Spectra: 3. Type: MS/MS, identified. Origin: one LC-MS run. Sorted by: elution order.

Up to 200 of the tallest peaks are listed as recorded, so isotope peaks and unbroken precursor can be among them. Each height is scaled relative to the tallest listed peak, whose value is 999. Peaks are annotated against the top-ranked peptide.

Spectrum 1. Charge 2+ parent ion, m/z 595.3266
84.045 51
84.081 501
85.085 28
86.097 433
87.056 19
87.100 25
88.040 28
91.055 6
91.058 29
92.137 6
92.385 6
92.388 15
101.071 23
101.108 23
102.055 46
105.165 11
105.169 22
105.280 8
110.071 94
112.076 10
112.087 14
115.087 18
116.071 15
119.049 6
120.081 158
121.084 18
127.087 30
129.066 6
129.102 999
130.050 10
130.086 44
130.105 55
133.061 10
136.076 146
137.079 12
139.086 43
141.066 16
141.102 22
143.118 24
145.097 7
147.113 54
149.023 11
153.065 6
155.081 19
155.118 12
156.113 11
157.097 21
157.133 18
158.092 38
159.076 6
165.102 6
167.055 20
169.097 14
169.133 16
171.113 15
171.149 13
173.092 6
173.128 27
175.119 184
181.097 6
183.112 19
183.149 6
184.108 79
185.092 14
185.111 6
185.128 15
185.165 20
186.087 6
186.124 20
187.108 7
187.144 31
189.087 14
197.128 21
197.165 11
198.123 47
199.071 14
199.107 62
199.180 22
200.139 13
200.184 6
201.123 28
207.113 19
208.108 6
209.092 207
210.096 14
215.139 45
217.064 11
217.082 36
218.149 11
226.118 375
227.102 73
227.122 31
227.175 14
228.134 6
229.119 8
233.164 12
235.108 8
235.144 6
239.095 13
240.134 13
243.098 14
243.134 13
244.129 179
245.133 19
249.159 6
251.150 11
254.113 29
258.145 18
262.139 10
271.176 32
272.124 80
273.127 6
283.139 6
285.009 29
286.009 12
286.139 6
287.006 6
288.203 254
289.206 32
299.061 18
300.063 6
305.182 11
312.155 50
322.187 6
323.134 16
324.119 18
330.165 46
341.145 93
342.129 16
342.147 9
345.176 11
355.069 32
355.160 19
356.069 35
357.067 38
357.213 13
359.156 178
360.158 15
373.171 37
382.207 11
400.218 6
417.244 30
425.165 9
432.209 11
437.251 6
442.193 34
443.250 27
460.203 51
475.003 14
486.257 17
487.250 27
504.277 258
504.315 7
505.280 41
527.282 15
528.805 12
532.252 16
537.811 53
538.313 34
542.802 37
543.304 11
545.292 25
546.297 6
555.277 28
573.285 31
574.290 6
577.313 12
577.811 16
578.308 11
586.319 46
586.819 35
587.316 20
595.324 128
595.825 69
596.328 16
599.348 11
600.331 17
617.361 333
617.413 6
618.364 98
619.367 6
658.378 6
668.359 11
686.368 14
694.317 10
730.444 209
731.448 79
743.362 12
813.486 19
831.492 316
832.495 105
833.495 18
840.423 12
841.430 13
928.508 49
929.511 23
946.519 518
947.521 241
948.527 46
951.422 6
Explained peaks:
- y8, 946.519
- imm(K-17), 84.081
- imm(L/I), 86.097
- b2-18, 226.118
- y5, 617.361
- y7, 831.492
- y4, 504.277
- y2, 288.203
- y8 isotope, 947.521
- y6, 730.444
- y1, 175.119
- b2, 244.129
- b3, 359.156
- p^2+, 595.324
- y7 isotope, 832.495
- y5 isotope, 618.364
- b3-18, 341.145
- y6 isotope, 731.448
- b2-17, 227.102
- p^2+ isotope, 595.825
- y9^2+, 537.811
- b4, 460.203
- imm(E-18), 84.045
- internal DTL-18, 312.155
- y8-18, 928.508
- y8 2nd isotope, 948.527
- imm(E), 102.055
- p-18^2+, 586.319
- internal DTL, 330.165
- internal TL, 215.139
- y4 isotope, 505.280
- y1-17, 158.092
- internal DT, 217.082
- p-18^2+ isotope, 586.819
- b4-18, 442.193
- y9^2+ isotope, 538.313
- y2 isotope, 289.206
- y2-17, 271.176
- b5, 573.285
- internal TL-28, 187.144
- b2-18 isotope, 227.122
- y3, 417.244
- internal IS, 201.123
- imm(K-17) isotope, 85.085
- a1, 88.040
- b5-18, 555.277
- internal IS-28, 173.128
- y4-17, 487.250
- internal DTLI, 443.250
- a5, 545.292
- imm(L/I) isotope, 87.100
- y8-18 isotope, 929.511
- imm(K), 101.108
- internal LI-28, 199.180
- internal TL-18, 197.128
- p-18^2+ 2nd isotope, 587.316
- y7-18, 813.486
- b2 isotope, 245.133
- internal IS-18, 183.112
- y7 2nd isotope, 833.495
- y5-17, 600.331
- b3-17, 342.129
- p^2+ 2nd isotope, 596.328
- b3 isotope, 360.158
- b6, 686.368
- internal DT-28, 189.087
- internal LI, 227.175
- internal DT-18, 199.071
- imm(R-17), 112.087
- internal EL, 243.134
- y6-17^2+, 357.213
- y9-18^2+, 528.805
- b6-18, 668.359
- a4, 432.209
- y5-18, 599.348
- internal KDT, 345.176
- b3-18 isotope, 342.147
- y3-17, 400.218
- internal LI-28 isotope, 200.184
- y5 2nd isotope, 619.367
- b5 isotope, 574.290
- a6, 658.378
- a5 isotope, 546.297
Peptide call: DKDTLISELR
Reliability: 99%

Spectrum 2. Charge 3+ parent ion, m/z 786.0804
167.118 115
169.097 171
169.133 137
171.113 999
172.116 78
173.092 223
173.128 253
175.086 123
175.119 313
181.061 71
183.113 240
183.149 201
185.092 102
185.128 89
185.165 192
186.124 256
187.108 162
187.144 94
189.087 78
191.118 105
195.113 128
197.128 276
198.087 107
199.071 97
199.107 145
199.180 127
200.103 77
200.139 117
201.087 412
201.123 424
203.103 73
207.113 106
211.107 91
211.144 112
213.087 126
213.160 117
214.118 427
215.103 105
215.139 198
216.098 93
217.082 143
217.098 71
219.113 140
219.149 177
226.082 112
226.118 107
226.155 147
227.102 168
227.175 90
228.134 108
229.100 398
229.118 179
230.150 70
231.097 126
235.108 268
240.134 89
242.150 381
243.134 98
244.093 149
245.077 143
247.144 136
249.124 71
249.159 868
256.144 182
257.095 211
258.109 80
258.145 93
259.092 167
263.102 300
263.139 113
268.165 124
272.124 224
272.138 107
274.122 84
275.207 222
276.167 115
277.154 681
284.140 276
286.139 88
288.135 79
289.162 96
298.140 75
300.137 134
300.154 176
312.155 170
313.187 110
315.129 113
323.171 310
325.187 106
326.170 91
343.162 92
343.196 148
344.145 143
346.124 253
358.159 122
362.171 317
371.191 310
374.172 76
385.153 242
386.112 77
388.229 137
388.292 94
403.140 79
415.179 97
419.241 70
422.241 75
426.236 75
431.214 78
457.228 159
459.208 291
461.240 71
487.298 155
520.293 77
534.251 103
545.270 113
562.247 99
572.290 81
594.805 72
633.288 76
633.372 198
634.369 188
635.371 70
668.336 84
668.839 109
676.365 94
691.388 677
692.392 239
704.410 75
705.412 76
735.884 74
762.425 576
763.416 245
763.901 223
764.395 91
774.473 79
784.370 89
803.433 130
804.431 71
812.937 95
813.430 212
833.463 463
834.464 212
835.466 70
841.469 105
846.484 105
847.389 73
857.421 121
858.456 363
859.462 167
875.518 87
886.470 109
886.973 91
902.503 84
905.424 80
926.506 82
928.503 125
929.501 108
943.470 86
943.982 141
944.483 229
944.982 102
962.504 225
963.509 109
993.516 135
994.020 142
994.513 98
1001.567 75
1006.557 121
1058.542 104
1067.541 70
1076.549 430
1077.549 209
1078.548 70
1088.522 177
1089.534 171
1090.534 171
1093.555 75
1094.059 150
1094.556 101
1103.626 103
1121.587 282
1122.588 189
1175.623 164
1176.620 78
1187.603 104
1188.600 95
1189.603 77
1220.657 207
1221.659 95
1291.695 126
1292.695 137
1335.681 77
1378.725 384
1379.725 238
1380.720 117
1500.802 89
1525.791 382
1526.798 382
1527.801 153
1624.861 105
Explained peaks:
- b2, 171.113
- y12, 1378.725
- y13 isotope, 1526.798
- y13, 1525.791
- b3, 242.150
- b4, 371.191
- y9, 1121.587
- y12 isotope, 1379.725
- y16^2+ isotope, 944.483
- y2, 275.207
- y10, 1220.657
- y9 isotope, 1122.588
- y13 2nd isotope, 1527.801
- y19^2+ isotope, 1094.059
- a4, 343.196
- y17^2+ isotope, 994.020
- y16^2+, 943.982
- y11 isotope, 1292.695
- y17^2+, 993.516
- y11, 1291.695
- y8, 1006.557
- y12 2nd isotope, 1380.720
- y15^2+, 886.470
- y14, 1624.861
- y16^2+ 2nd isotope, 944.982
- y19^2+ 2nd isotope, 1094.556
- y17^2+ 2nd isotope, 994.513
- y10 isotope, 1221.659
- y14^2+, 812.937
- y3, 388.292
- y15^2+ isotope, 886.973
- y7, 875.518
- y6, 774.473
- b2 isotope, 172.116
- y19^2+, 1093.555
Peptide call: VAAEVDFVFSAVDMTKEEIKK
Reliability: 99%

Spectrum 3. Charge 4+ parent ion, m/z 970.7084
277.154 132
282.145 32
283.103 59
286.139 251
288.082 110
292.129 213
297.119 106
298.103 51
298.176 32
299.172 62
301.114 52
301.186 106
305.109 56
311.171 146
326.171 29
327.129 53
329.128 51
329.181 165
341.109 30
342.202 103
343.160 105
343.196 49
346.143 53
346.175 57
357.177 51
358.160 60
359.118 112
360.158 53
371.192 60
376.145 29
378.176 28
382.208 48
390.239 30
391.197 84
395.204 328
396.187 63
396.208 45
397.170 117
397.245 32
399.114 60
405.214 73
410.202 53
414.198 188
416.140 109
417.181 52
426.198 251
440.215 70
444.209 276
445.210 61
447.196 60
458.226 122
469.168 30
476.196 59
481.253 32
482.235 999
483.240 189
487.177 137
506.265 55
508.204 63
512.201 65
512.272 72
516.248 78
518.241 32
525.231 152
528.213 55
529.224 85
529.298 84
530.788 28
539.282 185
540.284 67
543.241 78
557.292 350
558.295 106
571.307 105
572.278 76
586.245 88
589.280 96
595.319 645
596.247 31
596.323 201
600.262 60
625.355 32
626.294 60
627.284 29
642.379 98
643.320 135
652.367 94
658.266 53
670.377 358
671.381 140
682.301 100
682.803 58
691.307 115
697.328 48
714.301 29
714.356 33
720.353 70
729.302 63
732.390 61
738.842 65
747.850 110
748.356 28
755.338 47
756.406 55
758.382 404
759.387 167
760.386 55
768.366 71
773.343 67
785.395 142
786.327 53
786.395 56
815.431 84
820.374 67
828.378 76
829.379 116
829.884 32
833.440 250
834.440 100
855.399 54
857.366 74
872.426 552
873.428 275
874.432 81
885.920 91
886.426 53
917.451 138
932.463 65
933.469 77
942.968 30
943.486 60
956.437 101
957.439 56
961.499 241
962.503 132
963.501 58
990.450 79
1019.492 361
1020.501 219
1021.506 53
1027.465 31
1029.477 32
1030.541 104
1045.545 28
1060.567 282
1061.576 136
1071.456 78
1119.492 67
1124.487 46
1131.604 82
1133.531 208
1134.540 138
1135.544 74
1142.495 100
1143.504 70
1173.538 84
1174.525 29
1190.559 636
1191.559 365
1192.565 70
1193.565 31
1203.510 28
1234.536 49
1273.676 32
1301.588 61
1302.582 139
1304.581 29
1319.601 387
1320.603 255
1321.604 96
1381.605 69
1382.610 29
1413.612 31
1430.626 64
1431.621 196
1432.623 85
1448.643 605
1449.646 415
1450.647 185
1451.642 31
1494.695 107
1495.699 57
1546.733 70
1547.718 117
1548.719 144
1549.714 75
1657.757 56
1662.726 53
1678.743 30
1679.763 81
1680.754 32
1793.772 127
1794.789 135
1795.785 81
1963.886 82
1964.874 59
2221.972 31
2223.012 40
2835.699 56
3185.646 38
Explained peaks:
- y4, 482.235
- y5, 595.319
- y10, 1190.559
- y12, 1448.643
- y7, 872.426
- y12 isotope, 1449.646
- y6, 758.382
- y11, 1319.601
- y10 isotope, 1191.559
- y8, 1019.492
- b7, 670.377
- b6, 557.292
- y3, 395.204
- b10, 1060.567
- b5, 444.209
- y7 isotope, 873.428
- y11 isotope, 1320.603
- internal AVD, 286.139
- b5-18, 426.198
- b8, 833.440
- b9, 961.499
- y8 isotope, 1020.501
- internal YQ, 292.129
- y9, 1133.531
- y5 isotope, 596.323
- y12-17, 1431.621
- y4 isotope, 483.240
- internal QVAD, 414.198
- b6-18, 539.282
- y12 2nd isotope, 1450.647
- y6 isotope, 759.387
- b4, 329.181
- b4-18, 311.171
- y13 isotope, 1548.719
- b7 isotope, 671.381
- y11-17, 1302.582
- y9 isotope, 1134.540
- b10 isotope, 1061.576
- y15 isotope, 1794.789
- internal LY, 277.154
- b9 isotope, 962.503
- y15, 1793.772
- y13, 1547.718
- internal ADGD, 359.118
- internal DGD, 288.082
- internal DGDQ, 416.140
- b6 isotope, 558.295
- a4, 301.186
- internal GAVD, 343.160
- internal DIL, 342.202
- b8 isotope, 834.440
- a7, 642.379
- y11 2nd isotope, 1321.604
- b7-18, 652.367
- y12-17 isotope, 1432.623
- b8-18, 815.431
- y10-17, 1173.538
- a6, 529.298
- internal YQV, 391.197
- b11, 1131.604
- y17, 1963.886
- y7 2nd isotope, 874.432
- y15 2nd isotope, 1795.785
- y13 2nd isotope, 1549.714
- y9 2nd isotope, 1135.544
- internal LYQ, 405.214
- b15, 1546.733
- y10 2nd isotope, 1192.565
- b6-18 isotope, 540.284
- y12-18, 1430.626
- internal QVA, 299.172
- y11-18, 1301.588
- b5 isotope, 445.210
- b9-18, 943.486
- internal QIE, 371.192
- internal VEE, 358.160
- y17 isotope, 1964.874
- b9 2nd isotope, 963.501
- y6 2nd isotope, 760.386
- y7-17, 855.399
- internal LDM, 360.158
- y8 2nd isotope, 1021.506
- internal DMV, 346.143
- internal GDQ, 301.114
- internal GLDM, 417.181
- internal DQI, 357.177
- y3 isotope, 396.208
- y12 3rd isotope, 1451.642
- y10 3rd isotope, 1193.565
- internal ILY, 390.239
- y14, 1678.743
- y3-17, 378.176
Peptide call: TGAVDILYQVADGDQIEQGLDMVEEGNFNYLSYGR
Reliability: 99%

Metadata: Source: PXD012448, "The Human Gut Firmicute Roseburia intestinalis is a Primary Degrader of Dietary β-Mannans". The origin of the sample is Roseburia intestinalis L1-82. The sample: strain: L1-82; genome: PRJNA30005; medium: YCFA with 0.5% glucose; time: mid-exponential phase. Digestion: trypsin. The fragmentation method was HCD, and the measurements were made on Q Exactive.